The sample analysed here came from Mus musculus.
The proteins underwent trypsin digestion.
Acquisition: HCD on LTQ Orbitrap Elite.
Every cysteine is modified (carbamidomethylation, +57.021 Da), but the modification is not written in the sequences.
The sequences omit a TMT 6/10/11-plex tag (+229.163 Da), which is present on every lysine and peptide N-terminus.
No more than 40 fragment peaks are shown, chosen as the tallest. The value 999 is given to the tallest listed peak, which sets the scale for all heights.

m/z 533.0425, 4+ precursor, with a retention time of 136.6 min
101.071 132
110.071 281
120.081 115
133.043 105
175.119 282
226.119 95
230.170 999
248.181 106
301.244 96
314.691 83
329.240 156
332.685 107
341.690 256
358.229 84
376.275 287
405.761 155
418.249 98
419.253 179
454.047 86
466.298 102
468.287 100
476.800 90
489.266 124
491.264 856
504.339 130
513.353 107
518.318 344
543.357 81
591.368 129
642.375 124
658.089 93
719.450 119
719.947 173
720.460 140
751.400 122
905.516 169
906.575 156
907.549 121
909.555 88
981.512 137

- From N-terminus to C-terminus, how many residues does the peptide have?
  It contains 15 residues.

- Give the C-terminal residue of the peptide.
  Lysine, K.

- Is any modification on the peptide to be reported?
  No reportable modification.

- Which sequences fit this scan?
  VHESLADVQAVCSQK
Estimated probability: 99%

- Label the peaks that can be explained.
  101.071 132 imm Q
110.071 281 imm H
120.081 115 unknown
133.043 105 imm C(cam)
175.119 282 unknown
226.119 95 unknown
230.170 999 cleaved tag
248.181 106 unknown
301.244 96 a1
314.691 83 unknown
329.240 156 b1
332.685 107 b4-18^2+
341.690 256 b4^2+
358.229 84 unknown
376.275 287 y1
405.761 155 unknown
418.249 98 unknown
419.253 179 unknown
454.047 86 unknown
466.298 102 b2
468.287 100 unknown
476.800 90 unknown
489.266 124 unknown
491.264 856 b7^2+
504.339 130 y2
513.353 107 unknown
518.318 344 unknown
543.357 81 unknown
591.368 129 y3
642.375 124 unknown
658.089 93 unknown
719.450 119 unknown
719.947 173 unknown
720.460 140 unknown
751.400 122 y4
905.516 169 unknown
906.575 156 unknown
907.549 121 unknown
909.555 88 unknown
981.512 137 b7